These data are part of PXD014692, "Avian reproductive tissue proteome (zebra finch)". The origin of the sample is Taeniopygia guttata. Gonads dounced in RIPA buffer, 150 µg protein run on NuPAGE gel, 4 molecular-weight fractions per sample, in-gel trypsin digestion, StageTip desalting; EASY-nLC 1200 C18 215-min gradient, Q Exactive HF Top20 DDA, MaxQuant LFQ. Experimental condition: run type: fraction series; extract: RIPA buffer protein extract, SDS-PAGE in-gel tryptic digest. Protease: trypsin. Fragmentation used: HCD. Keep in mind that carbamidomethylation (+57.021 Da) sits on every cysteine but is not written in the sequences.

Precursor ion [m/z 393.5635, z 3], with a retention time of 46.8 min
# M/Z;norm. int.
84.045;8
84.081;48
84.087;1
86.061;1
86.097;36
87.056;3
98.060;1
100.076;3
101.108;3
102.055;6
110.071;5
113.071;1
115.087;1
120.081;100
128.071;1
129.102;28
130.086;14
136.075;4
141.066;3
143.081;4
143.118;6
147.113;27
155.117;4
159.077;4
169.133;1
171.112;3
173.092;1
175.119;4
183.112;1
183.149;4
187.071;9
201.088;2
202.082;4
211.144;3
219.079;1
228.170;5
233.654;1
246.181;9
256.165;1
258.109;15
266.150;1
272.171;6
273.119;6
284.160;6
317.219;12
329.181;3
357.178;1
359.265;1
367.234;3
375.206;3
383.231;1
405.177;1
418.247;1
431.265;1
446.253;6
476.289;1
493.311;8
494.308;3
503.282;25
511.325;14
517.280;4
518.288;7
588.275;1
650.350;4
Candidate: KVLTSFGEAVK
Estimated probability: 99%
Alternative assignments: -
Mods: none; Calculated mass: 1177.6707 Da; Error: -1.7 ppm; Explained intensity: 78%; Order not fixed by the main ion series: K1-V2, L3-S5, G7-E8
Peak assignments: 120.081 imm(F), 84.081 imm(K-NH3), 86.097 imm(L/I), 129.102 y1-H2O, 147.113 y1, 503.282 y5, 258.109 GEA internal, 130.086 y1-NH3, 511.325 b5-H2O, 317.219 y3, 246.181 y2, 187.071 GE internal, 84.045 imm(E-H2O), 102.055 imm(E), 143.118 AV-CO internal, 228.170 b2, 159.077 GE-CO internal, 517.280 y10-NH3 2+, 650.350 y6, 171.112 AV internal, 211.144 b2-NH3, 101.108 a1, 201.088 EA internal, 405.177 FGEA internal, 357.178 GEAV internal, 256.165 b5-H2O 2+, 173.092 EA-CO internal